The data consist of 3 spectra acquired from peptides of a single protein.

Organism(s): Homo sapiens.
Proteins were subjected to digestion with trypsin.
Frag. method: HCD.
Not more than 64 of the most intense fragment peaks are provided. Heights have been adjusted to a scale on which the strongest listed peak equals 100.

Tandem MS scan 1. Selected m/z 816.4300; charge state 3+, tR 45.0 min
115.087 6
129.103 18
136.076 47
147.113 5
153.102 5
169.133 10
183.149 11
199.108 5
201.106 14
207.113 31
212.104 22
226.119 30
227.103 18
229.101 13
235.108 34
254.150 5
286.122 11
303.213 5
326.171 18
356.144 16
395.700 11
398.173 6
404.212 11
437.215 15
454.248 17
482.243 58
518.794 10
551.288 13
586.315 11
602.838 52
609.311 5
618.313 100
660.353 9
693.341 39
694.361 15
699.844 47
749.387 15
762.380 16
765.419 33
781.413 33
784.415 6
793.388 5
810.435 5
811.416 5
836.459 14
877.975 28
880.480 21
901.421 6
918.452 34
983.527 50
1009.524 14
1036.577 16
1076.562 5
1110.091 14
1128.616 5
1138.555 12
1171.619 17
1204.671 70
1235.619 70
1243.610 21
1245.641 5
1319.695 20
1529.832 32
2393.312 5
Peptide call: PMGPVPNPQPIDPASLEEFKRK, 0.99
Annotation: 1204.671 [y10], 482.243 [b5], 602.838 [y10 2+], 983.527 [y17 2+], 693.341 [b7], 918.452 [b9], 765.419 [y13 2+], 1529.832 [y13], 226.119 [PQ internal], 877.975 [y15 2+], 212.104 [PN internal], 1243.610 [b12], 1319.695 [y11], 326.171 [PID internal], 129.103 [y1-H2O], 454.248 [a5], 1036.577 [y8], 437.215 [PNPQ internal], 836.459 [y6], 1110.091 [y20 2+], 201.106 [a2], 229.101 [b2], 286.122 [b3], 518.794 [y8 2+], 660.353 [y11 2+], 901.421 [b9-NH3], 303.213 [y2], 147.113 [y1], 254.150 [GPV internal], 810.435 [precursor-H2O 3+]

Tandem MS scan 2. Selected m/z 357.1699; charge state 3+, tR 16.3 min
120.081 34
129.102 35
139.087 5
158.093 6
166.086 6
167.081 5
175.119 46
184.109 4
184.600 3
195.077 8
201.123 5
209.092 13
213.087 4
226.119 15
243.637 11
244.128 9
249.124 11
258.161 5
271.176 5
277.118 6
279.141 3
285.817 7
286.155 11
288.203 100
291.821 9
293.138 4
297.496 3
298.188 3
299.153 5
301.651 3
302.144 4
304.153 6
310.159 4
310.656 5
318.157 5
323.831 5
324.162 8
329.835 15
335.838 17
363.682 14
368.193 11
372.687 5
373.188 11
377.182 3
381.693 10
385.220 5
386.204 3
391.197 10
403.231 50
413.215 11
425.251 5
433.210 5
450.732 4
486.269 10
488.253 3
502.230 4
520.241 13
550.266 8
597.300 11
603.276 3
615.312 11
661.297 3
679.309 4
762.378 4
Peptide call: DKFEM(ox)DLR, 0.99
Annotation: 288.203 [y2], 403.231 [y3], 175.119 [y1], 120.081 [immonium F], 335.838 [precursor-CH4SO 3+], 226.119 [b2-H2O], 520.241 [b4], 249.124 [FE-CO internal], 373.188 [b3-H2O], 615.312 [y5-CH4SO], 391.197 [b3], 486.269 [y4-CH4SO], 244.128 [b2], 550.266 [y4], 158.093 [y1-NH3], 277.118 [FE internal], 271.176 [y2-NH3], 385.220 [y3-H2O], 679.309 [y5], 502.230 [b4-H2O], 762.378 [y6-CH4SO], 386.204 [y3-NH3], 603.276 [b5-CH4SO], 661.297 [y5-H2O]

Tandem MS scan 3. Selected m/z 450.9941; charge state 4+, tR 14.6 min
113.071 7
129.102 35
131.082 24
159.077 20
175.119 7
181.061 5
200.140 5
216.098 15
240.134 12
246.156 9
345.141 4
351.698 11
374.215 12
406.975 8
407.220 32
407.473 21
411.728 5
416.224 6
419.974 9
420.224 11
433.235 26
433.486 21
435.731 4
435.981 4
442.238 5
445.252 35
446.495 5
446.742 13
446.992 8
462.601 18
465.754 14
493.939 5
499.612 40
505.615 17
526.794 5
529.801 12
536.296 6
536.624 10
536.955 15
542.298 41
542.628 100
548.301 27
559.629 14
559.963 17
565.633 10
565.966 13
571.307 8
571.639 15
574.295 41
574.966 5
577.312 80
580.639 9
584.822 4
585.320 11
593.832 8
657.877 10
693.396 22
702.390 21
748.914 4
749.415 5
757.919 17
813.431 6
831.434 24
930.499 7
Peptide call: ASQEAKQKVEKEAQAR, 0.99
Annotation: 577.312 [y15 3+], 574.295 [y5], 445.252 [y4], 548.301 [y14 3+], 433.235 [y15 4+], 831.434 [y7], 131.082 [a2], 693.396 [y12 2+], 433.486 [y15 4+ M+1], 702.390 [y6], 159.077 [b2], 462.601 [y12 3+], 757.919 [y13 2+], 505.615 [y13 3+], 216.098 [SQ internal], 465.754 [y8 2+], 446.742 [precursor-NH3 4+], 529.801 [y9 2+], 374.215 [y3], 585.320 [y10-NH3 2+], 351.698 [y6 2+], 657.877 [y11 2+], 246.156 [y2], 593.832 [y10 2+], 446.992 [precursor-NH3 4+ M+1], 930.499 [y8], 175.119 [y1], 416.224 [y7 2+], 446.495 [precursor-H2O 4+], 200.140 [AK internal], 749.415 [y13-H2O 2+ M+1], 345.141 [SQE internal], 748.914 [y13-H2O 2+], 584.822 [y10-H2O 2+]

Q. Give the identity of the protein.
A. Plasmalemma vesicle-associated protein (PLVAP, Q9BX97).

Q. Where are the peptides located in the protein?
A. DKFEMDLR (231-238), ASQEAKQKVEKEAQAR (317-332), PMGPVPNPQPIDPASLEEFKRK (403-424).

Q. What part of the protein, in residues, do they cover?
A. Together they cover 46 out of 442 residues (10%).